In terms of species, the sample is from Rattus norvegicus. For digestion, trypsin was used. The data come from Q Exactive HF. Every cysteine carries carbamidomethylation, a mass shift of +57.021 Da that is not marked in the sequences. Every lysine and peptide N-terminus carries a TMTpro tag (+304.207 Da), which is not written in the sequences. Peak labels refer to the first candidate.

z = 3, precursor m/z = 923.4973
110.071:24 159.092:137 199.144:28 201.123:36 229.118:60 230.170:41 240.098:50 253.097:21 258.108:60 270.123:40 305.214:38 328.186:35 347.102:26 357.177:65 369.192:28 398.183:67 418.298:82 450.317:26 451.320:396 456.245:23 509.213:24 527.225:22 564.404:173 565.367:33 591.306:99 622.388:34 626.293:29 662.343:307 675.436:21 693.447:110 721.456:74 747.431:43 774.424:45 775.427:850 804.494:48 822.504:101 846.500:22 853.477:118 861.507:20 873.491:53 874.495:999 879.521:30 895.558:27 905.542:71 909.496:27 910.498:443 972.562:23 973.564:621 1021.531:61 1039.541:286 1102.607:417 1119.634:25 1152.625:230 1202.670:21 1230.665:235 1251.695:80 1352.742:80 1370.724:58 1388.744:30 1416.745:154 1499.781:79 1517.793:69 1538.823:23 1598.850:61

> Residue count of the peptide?
19 residues in total.

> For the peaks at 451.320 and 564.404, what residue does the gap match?
For a gap of 113.084, the match is leucine or isoleucine (L/I), with residue mass 113.084.

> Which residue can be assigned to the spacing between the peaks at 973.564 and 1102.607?
That is a gap of 129.043, so it matches glutamate (E) (residue mass 129.043).

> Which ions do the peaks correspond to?
451.320 is y1 +K, 564.404 is y2 +I, 693.447 is y3 +E, 853.477 is y4 +C, 910.498 is y5 +G, 1039.541 is y6 +E, 1152.625 is y7 +I, 1251.695 is y8 +V, 1352.742 is y9 +T, 1538.823 is y10 +W, 591.306 is b3 +GND, 662.343 is b4 +A, 775.427 is b5 +I, 874.495 is b6 +V, 973.564 is b7 +V, 1102.607 is b8 +E, 1230.665 is b9 +Q, 1416.745 is b10 +W, 1517.793 is b11 +T, 675.436 is y3-18, 1021.531 is y6-18, 1499.781 is b11-18, 1598.850 is b12-18, 747.431 is a5, 846.500 is a6, 1202.670 is a9, 1388.744 is a10, 199.144 is int(VV), 201.123 is int(TV), 229.118 is int(VE), 240.098 is int(EQ-18), 258.108 is int(EQ), 328.186 is int(VVE), 347.102 is int(EGC), 357.177 is int(VEQ), 456.245 is int(VVEQ), 159.092 is immonium W, 305.214 is whole tag

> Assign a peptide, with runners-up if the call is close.
GNDAIVVEQWTVIEGCEIK
Probability: 99%
Other contenders: -